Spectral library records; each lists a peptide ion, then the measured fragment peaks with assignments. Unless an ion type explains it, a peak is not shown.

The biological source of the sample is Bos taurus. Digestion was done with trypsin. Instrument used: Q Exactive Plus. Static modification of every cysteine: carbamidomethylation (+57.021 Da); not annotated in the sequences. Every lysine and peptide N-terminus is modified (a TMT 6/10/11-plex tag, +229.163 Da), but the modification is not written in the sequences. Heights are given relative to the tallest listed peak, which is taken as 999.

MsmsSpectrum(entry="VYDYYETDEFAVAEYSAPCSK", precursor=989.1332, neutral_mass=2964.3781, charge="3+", mass_to_charge=np.array([720.389, 120.081, 136.075, 1062.495, 770.390, 933.453, 1407.612, 230.170, 607.327, 791.426, 878.458, 245.076, 346.123, 463.306, 102.055, 1278.569, 217.081, 1041.521, 376.275, 623.337, 360.698, 1163.544, 201.086, 171.112, 1241.603, 329.238, 1170.566, 293.112, 328.113, 1625.720, 143.118, 1554.681, 219.112, 492.301, 258.090, 905.456, 475.167, 173.092, 230.095, 301.243, 392.144, 300.154, 1034.497, 1145.533]), relInt=np.array([999, 602, 403, 347, 344, 320, 243, 240, 239, 220, 213, 196, 192, 174, 155, 143, 122, 119, 114, 113, 113, 112, 96, 85, 71, 70, 67, 67, 62, 52, 50, 45, 43, 42, 42, 37, 35, 33, 32, 31, 27, 26, 25, 24]), ion=["y4", "immonium F", "immonium Y", "b6", "b4", "b5", "b9", "cleaved tag", "b3", "y5", "y6", "internal DE", "internal ETD", "y2", "immonium E", "b8", "internal TD", "y7", "y1", "y3", "y4^2", "b7", "internal AE", "internal AV", "y9", "b1", "y8", "internal YE", "internal ETD-18", "b11", "internal AV-28", "b10", "internal FA", "b2", "internal PC", "a5", "internal ETDE", "internal AE-28", "internal PC-28", "a1", "internal DEF", "internal VAE", "a6", "b7-18"])
Match probability: 99%

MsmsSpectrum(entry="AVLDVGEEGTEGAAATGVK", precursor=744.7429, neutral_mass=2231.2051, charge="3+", mass_to_charge=np.array([376.275, 628.385, 532.365, 230.170, 633.412, 727.453, 913.517, 102.055, 704.450, 187.071, 784.473, 475.344, 775.486, 1042.559, 400.274, 270.108, 513.359, 1099.581, 885.524, 159.076, 903.542, 141.065, 301.208, 169.061, 288.118, 686.440, 316.112, 231.097, 757.477, 1182.615, 298.102, 213.087, 200.102, 846.517]), relInt=np.array([999, 963, 795, 755, 659, 639, 566, 443, 427, 407, 398, 344, 300, 286, 225, 223, 174, 161, 151, 150, 150, 139, 131, 118, 116, 93, 89, 81, 74, 74, 69, 63, 63, 61]), ion=["y1", "b4", "y3", "cleaved tag", "y4", "b5", "b7", "immonium E", "y5", "internal GE", "b6", "y2", "y6", "b8", "b2", "internal EGT-18", "b3", "b9", "a7", "internal GT", "y8", "internal GT-18", "b1", "internal GE-18", "internal EGT", "y5-18", "internal GEE", "internal TE", "y6-18", "b10-18", "internal GEE-18", "internal TE-18", "internal GAA", "y7"])
Match probability: 99%

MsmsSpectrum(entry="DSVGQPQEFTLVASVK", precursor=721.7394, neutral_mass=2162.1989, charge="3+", mass_to_charge=np.array([716.375, 230.170, 376.275, 633.413, 120.081, 355.160, 562.375, 475.344, 732.484, 588.316, 531.295, 688.380, 941.488, 101.071, 1070.523, 432.228, 345.195, 845.556, 538.828]), relInt=np.array([999, 996, 699, 360, 330, 329, 307, 197, 162, 153, 150, 140, 102, 97, 92, 56, 56, 54, 53]), ion=["b5", "cleaved tag", "y1", "y4", "immonium F", "internal PQE", "y3", "y2", "y5", "b4", "b3", "a5", "b7", "immonium Q", "b8", "b2", "b1", "y6", "y8-17^2"])
Match probability: 99%